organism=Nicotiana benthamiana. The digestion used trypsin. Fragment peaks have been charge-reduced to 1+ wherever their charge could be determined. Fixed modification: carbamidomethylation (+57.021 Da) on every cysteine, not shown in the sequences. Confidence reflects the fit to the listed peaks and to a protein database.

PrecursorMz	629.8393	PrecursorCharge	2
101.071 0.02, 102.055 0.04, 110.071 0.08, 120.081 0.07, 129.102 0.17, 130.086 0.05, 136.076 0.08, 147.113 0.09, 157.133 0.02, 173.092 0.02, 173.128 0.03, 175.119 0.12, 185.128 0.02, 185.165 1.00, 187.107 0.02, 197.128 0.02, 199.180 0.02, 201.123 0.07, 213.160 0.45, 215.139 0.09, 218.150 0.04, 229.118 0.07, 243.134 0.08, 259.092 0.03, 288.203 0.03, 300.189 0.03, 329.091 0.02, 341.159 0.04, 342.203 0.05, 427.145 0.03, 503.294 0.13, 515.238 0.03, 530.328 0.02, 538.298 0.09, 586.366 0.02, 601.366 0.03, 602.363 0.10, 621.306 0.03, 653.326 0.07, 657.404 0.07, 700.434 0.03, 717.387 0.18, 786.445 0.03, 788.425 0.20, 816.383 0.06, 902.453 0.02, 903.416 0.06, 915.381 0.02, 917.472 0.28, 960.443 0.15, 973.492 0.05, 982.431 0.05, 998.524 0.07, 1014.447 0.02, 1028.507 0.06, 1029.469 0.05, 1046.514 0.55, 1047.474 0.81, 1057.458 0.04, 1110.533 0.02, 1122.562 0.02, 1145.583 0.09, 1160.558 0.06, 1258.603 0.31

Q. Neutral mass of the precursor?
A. Subtract 1.00728 from the m/z and multiply the result by 2: 1257.664 Da.

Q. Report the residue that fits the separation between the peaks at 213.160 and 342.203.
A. Here the gap is 129.043, a match for glutamate (E) with its residue mass of 129.043.

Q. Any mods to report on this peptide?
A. No, none to report.

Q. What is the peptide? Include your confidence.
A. IVEGCVAQIAAK
Reliability: fairly confident

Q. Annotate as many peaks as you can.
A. {"immonium Q": 101.071, "immonium E": 102.055, "y1-18": 129.102, "y1-17": 130.086, "y1": 147.113, "int(IA-28)": 157.133, "int(IA)": 185.128, "a2": 185.165, "y2-17": 201.123, "b2": 213.160, "y2": 218.150, "int(VE)": 229.118, "b3": 342.203, "y5": 530.328, "y6": 601.366, "y7": 700.434}

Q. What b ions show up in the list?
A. b2 and b3.

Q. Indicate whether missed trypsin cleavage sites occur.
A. Missed cleavages: none.